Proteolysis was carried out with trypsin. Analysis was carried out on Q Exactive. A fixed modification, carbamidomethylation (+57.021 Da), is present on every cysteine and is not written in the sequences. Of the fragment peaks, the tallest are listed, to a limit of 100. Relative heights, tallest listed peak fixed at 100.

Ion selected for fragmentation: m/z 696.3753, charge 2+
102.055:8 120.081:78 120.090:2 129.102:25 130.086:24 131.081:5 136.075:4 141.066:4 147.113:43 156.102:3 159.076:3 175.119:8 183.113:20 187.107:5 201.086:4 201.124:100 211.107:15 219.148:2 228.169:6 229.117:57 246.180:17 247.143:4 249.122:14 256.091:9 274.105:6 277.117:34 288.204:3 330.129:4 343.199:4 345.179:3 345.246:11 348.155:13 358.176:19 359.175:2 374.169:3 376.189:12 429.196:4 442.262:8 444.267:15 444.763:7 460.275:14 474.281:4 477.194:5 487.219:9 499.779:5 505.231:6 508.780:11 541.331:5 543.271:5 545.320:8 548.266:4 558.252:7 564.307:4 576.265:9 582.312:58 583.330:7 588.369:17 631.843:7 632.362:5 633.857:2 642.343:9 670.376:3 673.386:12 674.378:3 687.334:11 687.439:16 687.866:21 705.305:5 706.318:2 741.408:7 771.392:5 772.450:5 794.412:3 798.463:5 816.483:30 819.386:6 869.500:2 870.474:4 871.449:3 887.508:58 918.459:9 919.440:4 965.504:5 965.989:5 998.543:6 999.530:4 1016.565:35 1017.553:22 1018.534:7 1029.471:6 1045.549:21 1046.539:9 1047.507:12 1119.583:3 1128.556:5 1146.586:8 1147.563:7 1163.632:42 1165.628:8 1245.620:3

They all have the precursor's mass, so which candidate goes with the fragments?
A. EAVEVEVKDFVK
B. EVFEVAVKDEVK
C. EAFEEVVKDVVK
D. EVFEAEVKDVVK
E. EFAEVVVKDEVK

Best fit: D
A count of matched b and y ions gives 7 for A, 14 for B, 14 for C, 22 for D and 10 for E.

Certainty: secure, 99%
Peak annotations: 102.06 (a1), 120.08 (immonium F), 129.10 (y1-18), 130.09 (y1-17), 147.11 (y1), 201.09 (int(EA)), 201.12 (a2), 211.11 (b2-18), 219.15 (int(VF-28)), 228.17 (y2-18), 229.12 (b2), 246.18 (y2), 247.14 (int(VF)), 249.12 (int(FE-28)), 277.12 (int(FE)), 330.13 (int(EAE)), 343.20 (int(VKD)), 345.25 (y3), 348.16 (int(FEA)), 358.18 (b3-18), 376.19 (b3), 429.20 (int(EAEV)), 442.26 (y4-18), 444.27 (y8(2+)), 460.28 (y4), 477.19 (int(FEAE)), 487.22 (b4-18), 499.78 (y9-18(2+)), 505.23 (b4), 508.78 (y9(2+)), 548.27 (a5), 558.25 (b5-18), 576.27 (b5), 582.31 (y10(2+)), 588.37 (y5), 631.84 (y11(2+)), 687.44 (y6), 687.87 (parent-17(2+)), 705.31 (b6), 798.46 (y7-18), 816.48 (y7), 869.50 (y8-18), 887.51 (y8), 998.54 (y9-18), 999.53 (y9-17), 1016.57 (y9), 1029.47 (b9-18), 1047.51 (b9), 1128.56 (b10-18), 1146.59 (b10), 1163.63 (y10), 1245.62 (b11)